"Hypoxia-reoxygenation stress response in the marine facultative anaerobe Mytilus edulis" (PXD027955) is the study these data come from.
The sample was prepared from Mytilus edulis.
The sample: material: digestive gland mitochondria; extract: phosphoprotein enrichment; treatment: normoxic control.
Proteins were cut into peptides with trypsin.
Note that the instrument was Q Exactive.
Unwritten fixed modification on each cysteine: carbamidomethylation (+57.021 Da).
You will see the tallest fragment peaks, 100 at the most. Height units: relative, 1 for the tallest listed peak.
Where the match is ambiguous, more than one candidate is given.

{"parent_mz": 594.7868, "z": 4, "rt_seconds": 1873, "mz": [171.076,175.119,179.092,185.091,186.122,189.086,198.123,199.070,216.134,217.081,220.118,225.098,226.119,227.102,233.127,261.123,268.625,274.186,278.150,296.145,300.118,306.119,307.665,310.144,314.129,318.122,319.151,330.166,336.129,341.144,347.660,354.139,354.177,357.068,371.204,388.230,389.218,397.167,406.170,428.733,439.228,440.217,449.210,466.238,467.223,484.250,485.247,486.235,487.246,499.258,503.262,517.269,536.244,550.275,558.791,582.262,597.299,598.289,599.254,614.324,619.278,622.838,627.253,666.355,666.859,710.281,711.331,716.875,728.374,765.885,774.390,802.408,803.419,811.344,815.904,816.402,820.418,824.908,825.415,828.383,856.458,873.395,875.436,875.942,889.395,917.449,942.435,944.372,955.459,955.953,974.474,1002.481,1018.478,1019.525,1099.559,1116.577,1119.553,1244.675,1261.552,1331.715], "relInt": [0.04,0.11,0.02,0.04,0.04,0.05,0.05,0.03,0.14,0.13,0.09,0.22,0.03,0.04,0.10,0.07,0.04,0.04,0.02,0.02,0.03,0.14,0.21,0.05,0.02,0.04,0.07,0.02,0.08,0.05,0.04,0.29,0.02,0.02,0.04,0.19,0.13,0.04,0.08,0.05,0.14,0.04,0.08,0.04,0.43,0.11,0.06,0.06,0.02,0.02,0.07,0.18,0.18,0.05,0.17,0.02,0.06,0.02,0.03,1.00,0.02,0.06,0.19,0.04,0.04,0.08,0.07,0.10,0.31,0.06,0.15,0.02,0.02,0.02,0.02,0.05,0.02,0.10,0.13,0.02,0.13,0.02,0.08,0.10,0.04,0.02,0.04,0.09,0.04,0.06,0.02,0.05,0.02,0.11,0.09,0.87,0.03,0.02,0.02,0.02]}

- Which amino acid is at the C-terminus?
  It is arginine (R).

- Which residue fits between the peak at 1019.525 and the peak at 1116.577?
  The step is 97.052; proline (P) has residue mass 97.053 and matches it.

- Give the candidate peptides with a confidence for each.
  1) HSEICTTDTSKPYKNPENVR (99%)

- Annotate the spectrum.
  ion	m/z
int TS-H2O	171.08
y1	175.12
int TS	189.09
int SK-H2O	198.12
int SE-H2O	199.07
int SK	216.13
int SE	217.08
b2	225.10
int PE	227.10
int PY-CO	233.13
int PY	261.12
y2	274.19
y5 2+	307.67
b5 2+	314.13
int SEI	330.17
b3-H2O	336.13
int NPE	341.14
b3	354.14
y3-NH3	371.20
y3	388.23
int KPY	389.22
b7-H2O 2+	406.17
y7 2+	428.73
a4	439.23
b4-H2O	449.21
b4	467.22
y4-H2O	499.26
int PYKN	503.26
y4	517.27
y14 3+	550.28
y9 2+	558.79
y5-NH3	597.30
a5	599.25
y5	614.32
y10 2+	622.84
b5	627.25
y11 2+	666.36
y11 2+ 13C	666.86
b6-H2O	710.28
y6-NH3	711.33
y12 2+	716.88
y6	728.37
y13-NH3 2+	765.89
y13 2+	774.39
b7-H2O	811.34
y14-H2O 2+	815.90
y14-NH3 2+	816.40
y14 2+	824.91
y14 2+ 13C	825.42
y7	856.46
b15-NH3 2+	873.40
y15 2+	875.44
y15 2+ 13C	875.94
b8	944.37
y16 2+	955.46
y16 2+ 13C	955.95
y8-NH3	1002.48
y8	1019.53
y9-NH3	1099.56
y9	1116.58
y10	1244.68
y11	1331.72

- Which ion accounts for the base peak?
  The peak at m/z 614.324 is y5: the last 5 residues (PENVR), charge 1+.

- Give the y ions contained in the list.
  y1, y2, y3, y4, y5, y6, y7, y8, y9, y10, y11, y12, y13, y14, y15 and y16.

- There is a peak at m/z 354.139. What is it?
  m/z 354.139: b3, the first 3 residues (HSE), charge 1+.